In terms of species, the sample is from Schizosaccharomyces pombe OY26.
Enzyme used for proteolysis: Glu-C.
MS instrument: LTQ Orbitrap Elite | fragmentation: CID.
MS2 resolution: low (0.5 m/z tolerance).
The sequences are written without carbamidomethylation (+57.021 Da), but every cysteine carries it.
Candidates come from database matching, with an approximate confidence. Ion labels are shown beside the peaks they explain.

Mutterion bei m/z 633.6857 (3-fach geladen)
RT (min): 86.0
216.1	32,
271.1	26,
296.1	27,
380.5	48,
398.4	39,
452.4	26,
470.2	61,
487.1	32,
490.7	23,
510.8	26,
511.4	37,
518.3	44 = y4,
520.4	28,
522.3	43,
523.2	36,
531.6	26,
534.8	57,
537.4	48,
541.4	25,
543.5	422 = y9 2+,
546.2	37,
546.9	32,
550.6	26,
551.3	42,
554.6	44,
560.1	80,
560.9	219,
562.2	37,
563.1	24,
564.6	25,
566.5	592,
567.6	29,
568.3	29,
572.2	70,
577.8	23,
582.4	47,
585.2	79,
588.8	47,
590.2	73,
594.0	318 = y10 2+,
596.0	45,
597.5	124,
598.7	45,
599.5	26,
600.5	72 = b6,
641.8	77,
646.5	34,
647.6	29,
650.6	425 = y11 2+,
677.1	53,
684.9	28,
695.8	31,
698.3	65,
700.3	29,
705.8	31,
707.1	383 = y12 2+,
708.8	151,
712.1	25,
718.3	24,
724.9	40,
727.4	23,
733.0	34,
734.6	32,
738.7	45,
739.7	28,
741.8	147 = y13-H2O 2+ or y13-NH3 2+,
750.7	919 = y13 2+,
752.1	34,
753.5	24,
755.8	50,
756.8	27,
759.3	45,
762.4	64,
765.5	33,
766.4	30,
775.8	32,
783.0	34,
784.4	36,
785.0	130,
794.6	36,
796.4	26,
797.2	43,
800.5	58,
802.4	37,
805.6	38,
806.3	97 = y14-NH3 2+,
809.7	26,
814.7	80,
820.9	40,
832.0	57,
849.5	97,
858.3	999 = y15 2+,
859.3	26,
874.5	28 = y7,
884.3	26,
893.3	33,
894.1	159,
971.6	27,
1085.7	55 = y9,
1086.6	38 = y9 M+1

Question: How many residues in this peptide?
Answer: The peptide is 17 residues long.

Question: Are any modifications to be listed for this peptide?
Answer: No.

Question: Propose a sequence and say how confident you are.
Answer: LASQSILTPNDLKKLEE
Match probability: 0.99
Other candidates: n/a